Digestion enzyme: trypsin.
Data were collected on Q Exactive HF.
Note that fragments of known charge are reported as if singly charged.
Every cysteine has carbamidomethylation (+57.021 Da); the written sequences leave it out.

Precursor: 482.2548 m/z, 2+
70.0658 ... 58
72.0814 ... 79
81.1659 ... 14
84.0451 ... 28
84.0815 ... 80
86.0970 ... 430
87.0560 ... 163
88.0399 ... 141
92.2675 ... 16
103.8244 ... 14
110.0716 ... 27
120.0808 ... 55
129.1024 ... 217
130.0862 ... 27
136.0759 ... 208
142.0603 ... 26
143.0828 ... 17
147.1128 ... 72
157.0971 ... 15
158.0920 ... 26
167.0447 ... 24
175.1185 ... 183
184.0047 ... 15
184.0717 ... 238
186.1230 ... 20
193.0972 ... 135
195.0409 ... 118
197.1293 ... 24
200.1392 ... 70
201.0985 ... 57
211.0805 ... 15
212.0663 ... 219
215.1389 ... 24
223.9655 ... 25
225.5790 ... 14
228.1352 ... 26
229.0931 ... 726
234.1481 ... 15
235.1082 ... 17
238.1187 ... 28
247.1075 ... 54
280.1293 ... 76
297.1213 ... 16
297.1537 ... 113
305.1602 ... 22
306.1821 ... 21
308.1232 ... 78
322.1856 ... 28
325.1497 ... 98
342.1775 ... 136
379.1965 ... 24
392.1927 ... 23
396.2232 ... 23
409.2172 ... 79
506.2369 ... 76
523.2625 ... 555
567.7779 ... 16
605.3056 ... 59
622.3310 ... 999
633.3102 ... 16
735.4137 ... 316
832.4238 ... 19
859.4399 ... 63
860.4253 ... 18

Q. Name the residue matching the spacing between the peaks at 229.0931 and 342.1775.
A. Here the gap is 113.0844, a match for leucine or isoleucine (L/I) with its residue mass of 113.0841.

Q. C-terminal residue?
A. R (arginine).

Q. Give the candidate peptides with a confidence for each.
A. NNIVNSFR
Confidence in the match: very high

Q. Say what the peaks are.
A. 622.3310 (y5+), 229.0931 (b2+), 523.2625 (y4+), 86.0970 (imm L/I), 735.4137 (y6+), 212.0663 (b2-NH3+), 175.1185 (y1+), 87.0560 (a1+), 342.1775 (b3+), 325.1497 (b3-NH3+), 409.2172 (y3+), 72.0814 (imm V), 506.2369 (y4-NH3+), 200.1392 (internal NI-CO), 605.3056 (y5-NH3+), 201.0985 (a2+), 120.0808 (imm F), 322.1856 (y2+), 228.1352 (internal NI), 158.0920 (y1-NH3+), 392.1927 (y3-NH3+), 305.1602 (y2-NH3+), 832.4238 (y7-NH3+), 235.1082 (internal SF), 211.0805 (b2-H2O+)

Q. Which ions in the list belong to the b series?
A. b2 and b3.